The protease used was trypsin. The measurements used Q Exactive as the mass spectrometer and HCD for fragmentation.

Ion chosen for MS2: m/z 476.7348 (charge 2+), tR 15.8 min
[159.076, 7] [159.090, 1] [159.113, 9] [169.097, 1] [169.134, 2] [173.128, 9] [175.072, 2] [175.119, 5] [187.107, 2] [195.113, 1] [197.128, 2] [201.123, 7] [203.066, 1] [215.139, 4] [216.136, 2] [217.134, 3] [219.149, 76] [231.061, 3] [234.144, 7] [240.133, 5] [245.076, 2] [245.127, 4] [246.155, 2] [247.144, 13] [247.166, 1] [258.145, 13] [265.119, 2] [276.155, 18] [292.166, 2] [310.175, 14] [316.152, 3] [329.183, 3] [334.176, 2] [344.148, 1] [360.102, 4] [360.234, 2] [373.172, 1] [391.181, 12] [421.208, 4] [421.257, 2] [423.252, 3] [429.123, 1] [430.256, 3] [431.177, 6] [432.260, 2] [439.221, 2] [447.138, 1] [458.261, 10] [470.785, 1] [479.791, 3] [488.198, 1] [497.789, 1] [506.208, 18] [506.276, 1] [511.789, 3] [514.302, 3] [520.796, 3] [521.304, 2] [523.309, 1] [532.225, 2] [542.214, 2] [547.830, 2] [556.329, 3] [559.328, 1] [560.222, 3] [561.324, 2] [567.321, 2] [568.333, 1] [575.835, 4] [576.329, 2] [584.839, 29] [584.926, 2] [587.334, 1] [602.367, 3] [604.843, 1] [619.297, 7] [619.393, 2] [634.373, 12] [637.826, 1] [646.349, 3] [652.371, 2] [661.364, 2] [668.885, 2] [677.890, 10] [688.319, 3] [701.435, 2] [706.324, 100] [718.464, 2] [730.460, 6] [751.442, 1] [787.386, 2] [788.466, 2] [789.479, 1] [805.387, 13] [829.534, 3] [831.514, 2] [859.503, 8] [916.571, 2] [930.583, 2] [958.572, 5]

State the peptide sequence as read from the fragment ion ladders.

Precursor m/z = 476.7348, charge = 2+, neutral mass = 951.455 Da.

y series from the C-terminal end, starting value H2O + H+ (19.018):
y2 276.155: +257.137 = a gap consistent with E + K, or R + T
y3 391.181: +115.026 = D
y4 506.208: +115.027 = D
y5 619.297: +113.089 = L/I
y6 706.324: +87.027 = S
y7 805.387: +99.063 = V
MH+ minus the last y ion: 147.08 = F

The b-ion series, read from the N-terminus, with a start of 1.007 (one proton):
b2 247.144: +246.137 = a gap consistent with F + V
b3 334.176: +87.032 = S

Combined: FVSLDD(257.137 Da). These steps give only the mass of each gap. I and L are not distinguished.

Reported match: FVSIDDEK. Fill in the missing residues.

- EK: calculated 257.138, observed 257.137
The whole peptide comes to 951.455 Da, against 951.455 measured.

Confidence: 0.99
Assignments: 276.155 is y2 | 391.181 is y3 | 506.208 is y4 | 619.297 is y5 | 706.324 is y6 | 805.387 is y7 | 247.144 is b2 | 334.176 is b3 | 258.145 is y2-H2O | 373.172 is y3-H2O | 488.198 is y4-H2O | 688.319 is y6-H2O | 787.386 is y7-H2O | 219.149 is a2 | 159.113 is internal VS-CO | 169.097 is internal VS-H2O | 173.128 is internal SI-CO | 187.107 is internal VS | 201.123 is internal SI | 203.066 is internal DD-CO | 231.061 is internal DD | 245.076 is internal DE | 316.152 is internal SID | 360.102 is internal DDE | 431.177 is internal SIDD